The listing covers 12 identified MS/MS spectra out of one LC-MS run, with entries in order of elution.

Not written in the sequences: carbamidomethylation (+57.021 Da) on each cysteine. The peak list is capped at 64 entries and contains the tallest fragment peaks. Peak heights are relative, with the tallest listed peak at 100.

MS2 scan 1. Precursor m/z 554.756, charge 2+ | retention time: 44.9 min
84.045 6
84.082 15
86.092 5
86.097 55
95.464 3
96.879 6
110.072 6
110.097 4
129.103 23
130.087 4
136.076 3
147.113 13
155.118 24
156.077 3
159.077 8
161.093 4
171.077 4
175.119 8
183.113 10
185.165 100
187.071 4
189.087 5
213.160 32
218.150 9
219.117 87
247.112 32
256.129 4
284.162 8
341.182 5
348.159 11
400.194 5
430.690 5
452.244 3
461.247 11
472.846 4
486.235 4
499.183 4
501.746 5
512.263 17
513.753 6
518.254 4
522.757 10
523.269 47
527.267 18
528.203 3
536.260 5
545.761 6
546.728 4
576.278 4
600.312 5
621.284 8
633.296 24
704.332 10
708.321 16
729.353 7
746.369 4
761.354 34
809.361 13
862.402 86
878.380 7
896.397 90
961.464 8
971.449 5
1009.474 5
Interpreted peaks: 175.12 = y1 | 461.25 = y4 | 576.28 = y5 | 633.30 = y6 | 704.33 = y7 | 761.35 = y8 | 862.40 = y9 | 961.46 = y10 | 247.11 = b2 | 348.16 = b3 | 183.11 = b2-64 | 284.16 = b3-64 | 341.18 = b4-64 | 219.12 = a2 | 522.76 = precursor-64^2+
Best hit: M(+15.99)VTGAGDNTAR 99%
Likely also present: VISTSGSNSEK [z=2] - 147.11 = y1 | 213.16 = b2 | 621.28 = y6 | 708.32 = y7 | 746.37 = b8 | 809.36 = y8 | 896.40 = y9 | 1009.47 = y10

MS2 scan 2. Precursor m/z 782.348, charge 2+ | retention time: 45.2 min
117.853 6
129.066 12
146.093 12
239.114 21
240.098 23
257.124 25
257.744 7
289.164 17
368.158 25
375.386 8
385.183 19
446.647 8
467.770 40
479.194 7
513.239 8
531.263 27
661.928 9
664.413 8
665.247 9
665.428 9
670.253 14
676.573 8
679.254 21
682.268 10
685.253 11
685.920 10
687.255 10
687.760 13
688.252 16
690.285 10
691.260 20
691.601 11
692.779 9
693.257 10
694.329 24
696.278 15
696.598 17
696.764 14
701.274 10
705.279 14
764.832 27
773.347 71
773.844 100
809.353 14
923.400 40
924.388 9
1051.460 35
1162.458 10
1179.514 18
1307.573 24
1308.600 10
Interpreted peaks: 289.16 = y2 | 531.26 = y4 | 694.33 = y5 | 809.35 = y6 | 923.40 = y7 | 1051.46 = y8 | 1179.51 = y9 | 1307.57 = y10 | 257.12 = b2 | 385.18 = b3 | 513.24 = b4 | 239.11 = b2-18 | 240.10 = b2-17 | 368.16 = b3-17 | 773.35 = precursor-18^2+ | 773.84 = precursor-18^2+ 13C
Best hit: QQQQQNDYNQNR 99%

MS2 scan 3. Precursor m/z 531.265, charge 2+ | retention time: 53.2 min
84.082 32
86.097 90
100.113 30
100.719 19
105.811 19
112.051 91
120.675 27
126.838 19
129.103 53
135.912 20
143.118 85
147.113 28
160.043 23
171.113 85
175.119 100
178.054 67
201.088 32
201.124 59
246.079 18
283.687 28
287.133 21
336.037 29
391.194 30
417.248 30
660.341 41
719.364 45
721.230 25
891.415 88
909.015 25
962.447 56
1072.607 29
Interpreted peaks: 175.12 = y1 | 391.19 = y3 | 719.36 = y6 | 891.42 = y8 | 962.45 = y9 | 171.11 = b2 | 287.13 = y2-17 | 143.12 = a2 | 201.12 = int LS | 86.10 = imm(L/I)
Best hit: VAGDSQLSER 99%

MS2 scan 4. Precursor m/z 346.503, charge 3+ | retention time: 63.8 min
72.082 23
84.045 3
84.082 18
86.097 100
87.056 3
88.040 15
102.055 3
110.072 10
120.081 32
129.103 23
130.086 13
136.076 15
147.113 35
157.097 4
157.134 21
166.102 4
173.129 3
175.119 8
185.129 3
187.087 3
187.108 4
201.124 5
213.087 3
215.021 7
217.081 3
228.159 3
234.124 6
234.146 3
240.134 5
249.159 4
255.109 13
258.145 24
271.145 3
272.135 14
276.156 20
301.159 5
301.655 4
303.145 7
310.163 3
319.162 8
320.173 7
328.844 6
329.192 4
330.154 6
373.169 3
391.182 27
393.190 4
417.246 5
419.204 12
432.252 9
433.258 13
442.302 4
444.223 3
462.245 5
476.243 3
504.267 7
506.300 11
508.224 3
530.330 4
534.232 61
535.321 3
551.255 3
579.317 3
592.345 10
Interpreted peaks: 147.11 = y1 | 276.16 = y2 | 391.18 = y3 | 504.27 = y4 | 272.14 = b2 | 419.20 = b3 | 534.23 = b4 | 129.10 = y1-18 | 130.09 = y1-17 | 258.15 = y2-18 | 373.17 = y3-18 | 255.11 = b2-17 | 88.04 = a1 | 84.05 = imm(E-18) | 84.08 = imm(K-17) | 86.10 = imm(L/I) | 102.06 = imm(E) | 120.08 = imm(F)
Best hit: DRFDIDEK 99%

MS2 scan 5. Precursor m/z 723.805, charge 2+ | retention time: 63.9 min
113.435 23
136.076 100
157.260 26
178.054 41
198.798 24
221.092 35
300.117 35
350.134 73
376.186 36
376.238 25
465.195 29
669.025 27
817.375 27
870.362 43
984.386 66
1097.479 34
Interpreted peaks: 376.19 = y3 | 870.36 = y7 | 984.39 = y8 | 1097.48 = y9 | 221.09 = b2 | 350.13 = b3 | 136.08 = imm(Y)
Best hit: YGEINSEDYDNK 90%

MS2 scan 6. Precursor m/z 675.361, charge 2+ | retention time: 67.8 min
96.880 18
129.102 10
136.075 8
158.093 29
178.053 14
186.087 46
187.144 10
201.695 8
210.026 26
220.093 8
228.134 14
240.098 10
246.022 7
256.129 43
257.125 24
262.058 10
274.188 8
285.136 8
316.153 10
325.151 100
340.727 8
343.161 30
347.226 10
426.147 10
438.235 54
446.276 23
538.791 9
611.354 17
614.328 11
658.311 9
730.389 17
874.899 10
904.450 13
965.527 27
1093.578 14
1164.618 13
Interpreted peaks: 347.23 = y3 | 965.53 = y9 | 1093.58 = y10 | 1164.62 = y11 | 186.09 = b2 | 257.13 = b3 | 129.10 = y1-18 | 538.79 = y10-17^2+ | 240.10 = b3-17 | 158.09 = a2
Best hit: NAAQSTM(+15.99)IAVTVK 90%

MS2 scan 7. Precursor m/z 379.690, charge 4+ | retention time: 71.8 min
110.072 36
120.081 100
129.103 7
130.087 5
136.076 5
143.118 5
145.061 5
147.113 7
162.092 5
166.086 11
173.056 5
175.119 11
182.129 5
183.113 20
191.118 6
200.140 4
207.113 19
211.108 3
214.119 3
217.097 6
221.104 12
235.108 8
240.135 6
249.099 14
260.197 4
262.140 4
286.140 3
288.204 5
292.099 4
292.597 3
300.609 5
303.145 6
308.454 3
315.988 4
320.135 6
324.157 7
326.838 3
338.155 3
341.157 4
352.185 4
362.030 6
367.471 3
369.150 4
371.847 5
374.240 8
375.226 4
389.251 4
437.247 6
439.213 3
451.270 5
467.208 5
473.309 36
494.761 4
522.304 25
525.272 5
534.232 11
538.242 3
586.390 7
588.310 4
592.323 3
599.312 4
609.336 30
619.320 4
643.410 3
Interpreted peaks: 147.11 = y1 | 262.14 = y2 | 375.23 = y3 | 599.31 = y5 | 326.84 = y8^3+ | 525.27 = y9^2+ | 249.10 = b2 | 320.14 = b3 | 467.21 = b4 | 538.24 = b5 | 338.16 = b6^2+ | 129.10 = y1-18 | 130.09 = y1-17 | 221.10 = a2 | 439.21 = a4 | 110.07 = imm(H) | 120.08 = imm(F)
Best hit: (-17.03)-QHAFAHIESHLDK 99%

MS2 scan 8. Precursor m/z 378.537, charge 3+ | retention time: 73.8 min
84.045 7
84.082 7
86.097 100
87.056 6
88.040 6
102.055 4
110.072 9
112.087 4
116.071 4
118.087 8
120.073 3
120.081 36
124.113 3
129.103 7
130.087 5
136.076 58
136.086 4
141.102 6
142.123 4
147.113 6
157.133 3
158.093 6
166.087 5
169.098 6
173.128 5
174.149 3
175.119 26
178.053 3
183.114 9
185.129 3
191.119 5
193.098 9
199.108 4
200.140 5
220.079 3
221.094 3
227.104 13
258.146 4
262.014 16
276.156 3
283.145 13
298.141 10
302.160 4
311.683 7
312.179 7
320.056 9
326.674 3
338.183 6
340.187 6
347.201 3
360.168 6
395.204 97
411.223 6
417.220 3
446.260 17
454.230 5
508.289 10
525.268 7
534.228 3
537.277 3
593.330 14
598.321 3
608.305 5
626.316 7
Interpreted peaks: 175.12 = y1 | 338.18 = y2 | 395.20 = y3 | 508.29 = y4 | 169.10 = b2 | 298.14 = b3 | 411.22 = b4 | 525.27 = b5 | 626.32 = b6 | 158.09 = y1-17 | 608.31 = b6-18 | 141.10 = a2 | 598.32 = a6 | 193.10 = int GY-28 | 199.11 = int PE-28 | 221.09 = int GY | 227.10 = int PE | 340.19 = int PEI | 454.23 = int PEIN | 84.05 = imm(E-18) | 86.10 = imm(L/I) | 87.06 = imm(N) | 102.06 = imm(E) | 112.09 = imm(R-17) | 136.08 = imm(Y)
Best hit: APEINTIGYR 99%

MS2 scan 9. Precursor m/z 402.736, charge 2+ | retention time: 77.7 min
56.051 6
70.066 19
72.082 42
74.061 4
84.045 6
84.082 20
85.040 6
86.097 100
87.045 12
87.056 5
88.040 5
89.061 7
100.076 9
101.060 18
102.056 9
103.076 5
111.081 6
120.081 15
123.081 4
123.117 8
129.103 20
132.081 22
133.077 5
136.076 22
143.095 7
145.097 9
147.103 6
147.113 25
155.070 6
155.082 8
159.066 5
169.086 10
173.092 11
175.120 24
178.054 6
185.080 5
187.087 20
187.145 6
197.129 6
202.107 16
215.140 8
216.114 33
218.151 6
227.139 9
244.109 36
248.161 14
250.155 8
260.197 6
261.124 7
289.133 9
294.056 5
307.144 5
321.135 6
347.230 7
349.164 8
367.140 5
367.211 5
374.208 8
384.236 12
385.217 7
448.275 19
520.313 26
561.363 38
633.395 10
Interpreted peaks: 147.11 = y1 | 248.16 = y2 | 347.23 = y3 | 448.28 = y4 | 561.36 = y5 | 244.11 = b2 | 129.10 = y1-18 | 216.11 = a2 | 72.08 = imm(V) | 74.06 = imm(T) | 84.08 = imm(K-17) | 86.10 = imm(L/I)
Best hit: GWITVTK 99%

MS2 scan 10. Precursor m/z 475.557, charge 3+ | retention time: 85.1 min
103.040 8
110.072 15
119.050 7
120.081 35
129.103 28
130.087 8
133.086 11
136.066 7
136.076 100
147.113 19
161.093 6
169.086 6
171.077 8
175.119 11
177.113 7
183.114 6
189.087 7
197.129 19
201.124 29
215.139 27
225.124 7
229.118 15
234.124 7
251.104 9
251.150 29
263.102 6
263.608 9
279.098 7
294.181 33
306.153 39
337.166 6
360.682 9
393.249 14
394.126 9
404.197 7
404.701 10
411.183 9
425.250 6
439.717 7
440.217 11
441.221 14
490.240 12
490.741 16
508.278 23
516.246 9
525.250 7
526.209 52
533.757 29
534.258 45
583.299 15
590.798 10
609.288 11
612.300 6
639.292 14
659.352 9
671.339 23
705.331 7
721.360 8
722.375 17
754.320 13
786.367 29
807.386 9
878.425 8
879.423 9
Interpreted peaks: 147.11 = y1 | 294.18 = y2 | 393.25 = y3 | 197.13 = y3^2+ | 508.28 = y4 | 671.34 = y5 | 786.37 = y6 | 251.15 = b2 | 411.18 = b3 | 526.21 = b4 | 263.61 = b4^2+ | 639.29 = b5 | 754.32 = b6 | 129.10 = y1-18 | 130.09 = y1-17 | 441.22 = y7-18^2+ | 201.12 = int DI-28 | 229.12 = int DI | 251.10 = int DY-28 | 279.10 = int DY | 394.13 = int DYD | 110.07 = imm(H) | 120.08 = imm(F) | 136.08 = imm(Y)
Best hit: LHCDIDYDVFK 99%

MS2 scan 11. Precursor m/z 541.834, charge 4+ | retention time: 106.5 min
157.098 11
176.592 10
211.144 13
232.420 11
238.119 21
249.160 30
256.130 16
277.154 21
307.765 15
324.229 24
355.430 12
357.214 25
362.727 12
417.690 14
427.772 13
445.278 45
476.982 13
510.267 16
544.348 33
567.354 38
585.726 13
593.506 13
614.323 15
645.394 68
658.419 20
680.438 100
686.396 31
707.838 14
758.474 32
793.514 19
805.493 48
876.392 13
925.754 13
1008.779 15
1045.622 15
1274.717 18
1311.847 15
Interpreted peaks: 445.28 = y4 | 544.35 = y5 | 645.39 = y6 | 758.47 = y7 | 1045.62 = y10 | 1274.72 = y13 | 686.40 = y14^2+ | 567.35 = b5 | 680.44 = b6 | 793.51 = b7 | 357.21 = y3-17 | 427.77 = y8-17^2+ | 211.14 = int PI | 238.12 = int PSA-18 | 256.13 = int PSA | 324.23 = int PII
Best hit: KDPIILIPSAASSILTVANIK 90%

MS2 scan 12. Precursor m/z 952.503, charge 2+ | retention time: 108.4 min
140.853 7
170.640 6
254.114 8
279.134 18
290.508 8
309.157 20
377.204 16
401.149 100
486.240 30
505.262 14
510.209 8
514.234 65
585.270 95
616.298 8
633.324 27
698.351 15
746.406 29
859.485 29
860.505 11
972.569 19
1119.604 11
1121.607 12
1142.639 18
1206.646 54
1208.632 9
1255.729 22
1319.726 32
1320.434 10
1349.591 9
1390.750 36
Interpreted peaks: 377.20 = y3 | 505.26 = y4 | 633.32 = y5 | 746.41 = y6 | 859.49 = y7 | 972.57 = y8 | 1119.60 = y9 | 1206.65 = y10 | 1319.73 = y11 | 1390.75 = y12 | 254.11 = b3 | 401.15 = b4 | 514.23 = b5 | 585.27 = b6 | 698.35 = b7 | 616.30 = y5-17 | 1142.64 = y10-64 | 1255.73 = y11-64 | 486.24 = a5
Best hit: (-17.03)-QAAM(+15.99)IALSM(+15.99)ILIQQTEK 99%

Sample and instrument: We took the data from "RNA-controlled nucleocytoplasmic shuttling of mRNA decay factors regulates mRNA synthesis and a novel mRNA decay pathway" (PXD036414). The sample material stems from Saccharomyces cerevisiae. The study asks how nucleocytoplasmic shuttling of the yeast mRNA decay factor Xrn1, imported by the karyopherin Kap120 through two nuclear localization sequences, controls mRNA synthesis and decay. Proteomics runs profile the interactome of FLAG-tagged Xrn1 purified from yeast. Sample details: treatment: anti-FLAG pull-down (bait Xrn1-FLAG); extract: SDS-PAGE in-gel tryptic digest. Digested with trypsin. Recorded with HCD fragmentation (instrument: Q Exactive).